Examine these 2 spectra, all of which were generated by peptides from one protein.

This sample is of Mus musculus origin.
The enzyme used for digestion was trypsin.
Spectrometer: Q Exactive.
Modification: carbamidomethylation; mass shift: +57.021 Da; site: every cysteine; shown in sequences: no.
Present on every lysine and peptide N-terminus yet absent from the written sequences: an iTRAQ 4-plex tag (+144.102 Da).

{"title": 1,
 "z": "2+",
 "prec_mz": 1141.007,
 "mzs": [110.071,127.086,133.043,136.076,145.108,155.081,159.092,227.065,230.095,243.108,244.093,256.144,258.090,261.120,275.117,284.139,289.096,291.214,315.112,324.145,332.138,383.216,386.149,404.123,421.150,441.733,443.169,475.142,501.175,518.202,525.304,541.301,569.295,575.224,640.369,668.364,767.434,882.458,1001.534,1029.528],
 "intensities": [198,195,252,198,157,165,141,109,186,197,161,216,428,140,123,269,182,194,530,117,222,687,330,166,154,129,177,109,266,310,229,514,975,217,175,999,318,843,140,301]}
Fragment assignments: {"261.120": "y2 +QN", "421.150": "y3 +C", "518.202": "y4 +P", "575.224": "y5 +G", "383.216": "b2 +TH", "569.295": "b3 +W", "668.364": "b4 +V", "767.434": "b5 +V", "882.458": "b6 +D", "1029.528": "b7 +F", "243.108": "y2-H2O", "244.093": "y2-NH3", "404.123": "y3-NH3", "501.175": "y4-NH3", "541.301": "a3", "640.369": "a4", "1001.534": "a7", "127.086": "internal GP-CO", "155.081": "internal GP", "230.095": "internal PC-CO", "256.144": "internal PW-CO", "258.090": "internal PC", "284.139": "internal PW", "289.096": "internal CQ", "315.112": "internal CGP", "324.145": "internal HW", "386.149": "internal PCQ", "443.169": "internal GPCQ", "475.142": "internal CGPC", "110.071": "immonium H", "133.043": "immonium C(cam)", "136.076": "immonium Y", "159.092": "immonium W", "145.108": "cleaved tag"}
First choice: THWVVDFYAPWCGPCQN (firm)

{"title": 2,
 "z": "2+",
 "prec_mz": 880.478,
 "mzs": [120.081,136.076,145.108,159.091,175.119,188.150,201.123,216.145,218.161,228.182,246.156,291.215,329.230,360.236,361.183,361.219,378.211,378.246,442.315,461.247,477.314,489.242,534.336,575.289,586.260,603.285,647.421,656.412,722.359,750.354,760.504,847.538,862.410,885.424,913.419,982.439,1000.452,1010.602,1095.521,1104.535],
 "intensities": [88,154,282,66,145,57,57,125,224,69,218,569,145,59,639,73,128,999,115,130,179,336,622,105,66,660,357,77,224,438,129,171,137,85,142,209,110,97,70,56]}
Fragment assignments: {"291.215": "y1 +K", "378.246": "y2 +S", "477.314": "y3 +V", "534.336": "y4 +G", "647.421": "y5 +L", "760.504": "y6 +L", "847.538": "y7 +S", "1010.602": "y8 +Y", "246.156": "b1 +T", "361.183": "b2 +D", "489.242": "b3 +Q", "603.285": "b4 +N", "750.354": "b5 +F", "913.419": "b6 +Y", "1000.452": "b7 +S", "360.236": "y2-H2O", "361.219": "y2-NH3", "586.260": "b4-NH3", "982.439": "b7-H2O", "1095.521": "b8-H2O", "218.161": "a1", "461.247": "a3", "575.289": "a4", "722.359": "a5", "885.424": "a6", "201.123": "internal SL", "120.081": "immonium F", "136.076": "immonium Y", "145.108": "cleaved tag"}
First choice: TDQNFYSLLGVSK (firm)

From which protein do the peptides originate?
DnaJ homolog subfamily C member 10 (Dnajc10, Q9DC23).

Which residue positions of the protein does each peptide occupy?
TDQNFYSLLGVSK (32-44), THWVVDFYAPWCGPCQN (689-705).

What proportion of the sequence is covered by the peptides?
Covered residues: 30/793 (4%).